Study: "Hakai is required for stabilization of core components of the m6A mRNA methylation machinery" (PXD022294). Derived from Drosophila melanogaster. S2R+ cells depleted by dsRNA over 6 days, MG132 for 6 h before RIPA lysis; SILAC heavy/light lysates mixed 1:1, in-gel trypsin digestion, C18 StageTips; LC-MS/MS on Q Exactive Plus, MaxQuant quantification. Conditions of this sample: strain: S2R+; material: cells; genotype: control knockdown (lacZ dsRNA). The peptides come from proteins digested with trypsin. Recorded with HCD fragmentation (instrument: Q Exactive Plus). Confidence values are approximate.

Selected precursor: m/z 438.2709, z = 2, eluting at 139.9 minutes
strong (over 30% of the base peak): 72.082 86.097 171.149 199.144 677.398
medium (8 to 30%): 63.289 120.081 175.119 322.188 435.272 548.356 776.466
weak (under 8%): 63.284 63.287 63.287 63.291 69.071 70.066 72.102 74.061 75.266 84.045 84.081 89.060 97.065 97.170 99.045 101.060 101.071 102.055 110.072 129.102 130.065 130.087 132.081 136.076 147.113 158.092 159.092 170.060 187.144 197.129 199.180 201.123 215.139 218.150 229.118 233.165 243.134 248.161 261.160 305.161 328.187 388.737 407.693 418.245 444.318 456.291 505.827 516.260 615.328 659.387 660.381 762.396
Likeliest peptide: VVELLFR
Match confidence: very high
Modifications: none; Chemical formula: C42H70N10O10; Matched intensity: 78%; Bonds covered: 6 of 6; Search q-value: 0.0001; Neutral mass: 874.527 Da; Order taken from the database: none
Fragment assignments: y1 at 175.119; y2 at 322.188; y3 at 435.272; y4 at 548.356; y5 at 677.398; y6 at 776.466; y6^2 at 388.737; b2 at 199.144; b3 at 328.187; y1-NH3 at 158.092; y2-NH3 at 305.161; y3-NH3 at 418.245; y5-H2O at 659.387; a2 at 171.149; int. VE-CO at 201.123; int. EL-CO at 215.139; int. VE at 229.118; int. LF-CO at 233.165; int. EL at 243.134; int. LF at 261.160; Imm-V at 72.082; Imm-E-H2O at 84.045; Imm-L/I at 86.097; Imm-E at 102.055; Imm-F at 120.081